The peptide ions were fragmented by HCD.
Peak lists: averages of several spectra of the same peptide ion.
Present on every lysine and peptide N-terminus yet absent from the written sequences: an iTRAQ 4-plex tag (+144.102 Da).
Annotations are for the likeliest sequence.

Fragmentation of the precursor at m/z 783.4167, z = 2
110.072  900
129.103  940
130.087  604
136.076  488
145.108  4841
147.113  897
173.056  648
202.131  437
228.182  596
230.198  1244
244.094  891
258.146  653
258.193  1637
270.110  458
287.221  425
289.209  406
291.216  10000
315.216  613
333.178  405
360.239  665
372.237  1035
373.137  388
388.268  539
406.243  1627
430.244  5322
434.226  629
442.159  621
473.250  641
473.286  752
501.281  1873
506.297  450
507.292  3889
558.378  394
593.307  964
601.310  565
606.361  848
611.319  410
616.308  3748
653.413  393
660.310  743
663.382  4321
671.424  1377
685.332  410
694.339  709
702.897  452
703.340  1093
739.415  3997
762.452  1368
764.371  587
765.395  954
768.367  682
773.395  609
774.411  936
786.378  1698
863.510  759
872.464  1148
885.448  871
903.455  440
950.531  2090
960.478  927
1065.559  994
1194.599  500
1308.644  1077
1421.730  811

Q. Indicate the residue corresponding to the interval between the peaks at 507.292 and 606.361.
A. The gap comes to 99.069. The residue that fits is valine (V), residue mass 99.068.

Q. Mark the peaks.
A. y(1) (291.216), whole tag (145.108), y(5) (663.382), y(3) (507.292), b(4) (616.308), y(8) (950.531), b(3) (501.281), b(6)-H2O (786.378), b(1) (258.193), y(2) (406.243), y(6) (762.452), a(1) (230.198), b(5) (703.340), y(11) (1308.644), b(2) (372.237), y(9) (1065.559), parent-H2O²⁺ (774.411), b(8) (960.478), int. NE (244.094), b(7)-H2O (885.448), y(4) (606.361), a(3) (473.286), int. TVG (258.146), y(10) (1194.599), b(7) (903.455), b(5)-H2O (685.332)

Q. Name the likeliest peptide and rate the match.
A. INEDSTVGVTDK (prob. 99%)

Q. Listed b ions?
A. b1, b2, b3, b4, b5, b7 and b8.

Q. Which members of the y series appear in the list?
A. y1, y2, y3, y4, y5, y6, y8, y9, y10 and y11.